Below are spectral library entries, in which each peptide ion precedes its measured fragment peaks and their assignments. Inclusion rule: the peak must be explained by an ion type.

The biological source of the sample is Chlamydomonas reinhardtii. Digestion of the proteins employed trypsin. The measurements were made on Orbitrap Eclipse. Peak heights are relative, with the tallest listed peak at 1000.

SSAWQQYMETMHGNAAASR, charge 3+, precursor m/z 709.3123
* 157.06=151 [b2-H2O]
* 159.09=1000 [immonium W]
* 175.07=96 [b2]
* 175.12=68 [y1]
* 228.10=538 [b3-H2O]
* 230.13=106 [int AW-CO]
* 246.11=86 [b3]
* 257.12=143 [int QQ]
* 258.12=188 [int AW]
* 262.15=94 [y2]
* 315.15=231 [int WQ]
* 333.19=58 [y3]
* 345.16=76 [int SAW]
* 386.18=77 [int AWQ]
* 392.20=242 [y8^2]
* 404.19=193 [a4]
* 404.23=76 [y4]
* 432.19=401 [b4]
* 475.26=63 [y5]
* 508.24=159 [y10^2]
* 560.25=142 [b5]
* 572.76=100 [y11^2]
* 589.30=83 [y6]
* 627.61=254 [y16^3]
* 638.28=430 [y12^2]
* 646.33=483 [y7]
* 651.29=97 [y17^3]
* 670.29=59 [b6-H2O]
* 680.30=73 [y18^3]
* 688.31=68 [b6]
* 703.31=67 [parent-H2O^3]
* 703.64=205 [parent-NH3^3]
* 719.81=644 [y13^2]
* 774.84=161 [y14-H2O^2]
* 775.33=391 [y14-NH3^2]
* 775.83=532 [y14-NH3^2 13C]
* 783.39=418 [y8]
* 783.84=746 [y14^2]
* 838.87=244 [y15-H2O^2]
* 839.36=387 [y15-NH3^2]
* 839.86=660 [y15-NH3^2 13C]
* 847.87=668 [y15^2]
* 848.37=925 [y15^2 13C]
* 914.42=139 [y9]
* 940.91=213 [y16^2]
* 976.43=83 [y17^2]
* 1015.47=154 [y10]
* 1144.52=101 [y11]
* 1275.56=134 [y12]
* 1438.62=149 [y13]
Confidence in the match: very high, 99%